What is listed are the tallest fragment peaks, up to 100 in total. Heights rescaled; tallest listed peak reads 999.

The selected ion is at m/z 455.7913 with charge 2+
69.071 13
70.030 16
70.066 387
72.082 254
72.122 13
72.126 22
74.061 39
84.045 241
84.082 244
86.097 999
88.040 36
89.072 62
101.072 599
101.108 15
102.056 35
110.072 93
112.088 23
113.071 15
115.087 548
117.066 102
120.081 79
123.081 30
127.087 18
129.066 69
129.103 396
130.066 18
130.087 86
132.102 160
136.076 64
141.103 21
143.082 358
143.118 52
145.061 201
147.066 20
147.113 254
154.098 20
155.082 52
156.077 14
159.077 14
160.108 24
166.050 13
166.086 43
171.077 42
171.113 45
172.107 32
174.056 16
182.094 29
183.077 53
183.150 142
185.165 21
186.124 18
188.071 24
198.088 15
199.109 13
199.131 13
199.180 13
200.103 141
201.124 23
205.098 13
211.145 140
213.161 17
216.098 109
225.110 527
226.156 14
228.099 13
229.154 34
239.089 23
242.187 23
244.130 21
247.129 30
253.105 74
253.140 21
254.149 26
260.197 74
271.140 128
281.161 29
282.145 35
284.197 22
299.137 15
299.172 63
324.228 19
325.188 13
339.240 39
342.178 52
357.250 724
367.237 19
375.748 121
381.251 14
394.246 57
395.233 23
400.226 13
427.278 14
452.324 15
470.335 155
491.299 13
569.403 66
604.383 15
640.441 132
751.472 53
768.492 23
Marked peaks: imm(P) 70.066, imm(V) 72.082, imm(Q-17) 84.045, imm(K-17) 84.082, imm(L/I) 86.097, imm(Q) 101.072, imm(K) 101.108, a2 115.087, y1-18 129.103, y1-17 130.087, b2 143.082, internal AV-28 143.118, y1 147.113, internal AV 171.113, internal AQ-28 172.107, internal LP-28 183.150, internal VL-28 185.165, internal AQ 200.103, internal LP 211.145, internal VL 213.161, y2-18 242.187, y2 260.197, b3 271.140, internal AVL 284.197, internal QAV 299.172, internal LPL 324.228, y3-18 339.240, b4 342.178, y3 357.250, internal AVLP 381.251, y4-18 452.324, y4 470.335, y5 569.403, y6 640.441, y7-17 751.472, y7 768.492
Interpretation: AAQAVLPLK
Posterior probability: 0.99
Mods: none
Calculated monoisotopic mass: 909.5648 Da
Precursor mass error: +3.6 ppm
Protein: NADH-quinone oxidoreductase subunit N (nuoN, A0A0K2G8Q3)
Species: Nitrospira moscoviensis
Measured neutral mass: 909.568 Da
Order not shown by the fragments: none

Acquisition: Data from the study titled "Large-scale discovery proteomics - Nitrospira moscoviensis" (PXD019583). Sampled organism(s): Nitrospira moscoviensis. Recorded for this sample: strain: M-1; genome: NZ_CP011801.1; material: cells; medium: NOB mineral salts medium with nitrite; setting: membrane bioreactor, steady state; extract: membrane protein fraction (DDM solubilised). Protein cleavage by chymotrypsin. These spectra were measured on Q Exactive.